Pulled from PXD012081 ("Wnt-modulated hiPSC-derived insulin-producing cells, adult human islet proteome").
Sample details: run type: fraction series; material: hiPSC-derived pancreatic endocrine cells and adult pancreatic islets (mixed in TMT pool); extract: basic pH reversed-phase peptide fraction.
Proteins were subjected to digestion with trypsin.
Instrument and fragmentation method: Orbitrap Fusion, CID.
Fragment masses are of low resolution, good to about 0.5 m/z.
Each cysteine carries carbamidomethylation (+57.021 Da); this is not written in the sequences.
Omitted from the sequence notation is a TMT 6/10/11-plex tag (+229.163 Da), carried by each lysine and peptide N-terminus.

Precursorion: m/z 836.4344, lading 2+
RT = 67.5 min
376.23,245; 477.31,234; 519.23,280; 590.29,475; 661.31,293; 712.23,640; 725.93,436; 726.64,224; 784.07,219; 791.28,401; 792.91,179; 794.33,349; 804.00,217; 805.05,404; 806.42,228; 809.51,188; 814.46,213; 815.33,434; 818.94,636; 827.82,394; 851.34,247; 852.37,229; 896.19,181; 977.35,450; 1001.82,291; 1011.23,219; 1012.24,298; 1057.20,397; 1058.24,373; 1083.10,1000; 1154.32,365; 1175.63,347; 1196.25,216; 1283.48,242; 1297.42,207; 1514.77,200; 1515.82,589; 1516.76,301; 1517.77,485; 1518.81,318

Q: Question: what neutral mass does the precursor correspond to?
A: With 1.00728 as the proton mass, (m/z − 1.00728) × 2 = 1670.854 Da.

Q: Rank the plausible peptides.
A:
1. CEAACGGFLTK | 0.99

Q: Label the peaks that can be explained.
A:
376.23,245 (y1); 477.31,234 (y2); 519.23,280 (b2); 590.29,475 (y3 or b3); 661.31,293 (b4); 712.23,640 (?); 725.93,436 (?); 726.64,224 (?); 784.07,219 (?); 791.28,401 (?); 792.91,179 (?); 794.33,349 (y5); 804.00,217 (?); 805.05,404 (?); 806.42,228 (?); 809.51,188 (?); 814.46,213 (?); 815.33,434 (?); 818.94,636 (?); 827.82,394 (prec-H2O^2); 851.34,247 (y6); 852.37,229 (?); 896.19,181 (?); 977.35,450 (?); 1001.82,291 (?); 1011.23,219 (y7); 1012.24,298 (?); 1057.20,397 (?); 1058.24,373 (?); 1083.10,1000 (?); 1154.32,365 (?); 1175.63,347 (?); 1196.25,216 (?); 1283.48,242 (?); 1297.42,207 (?); 1514.77,200 (?); 1515.82,589 (?); 1516.76,301 (?); 1517.77,485 (?); 1518.81,318 (?)

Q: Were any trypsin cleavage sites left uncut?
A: No missed cleavages.

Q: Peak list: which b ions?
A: b2 and b4.

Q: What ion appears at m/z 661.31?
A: m/z 661.31 = b4; the first 4 residues (CEAA), charge 1+.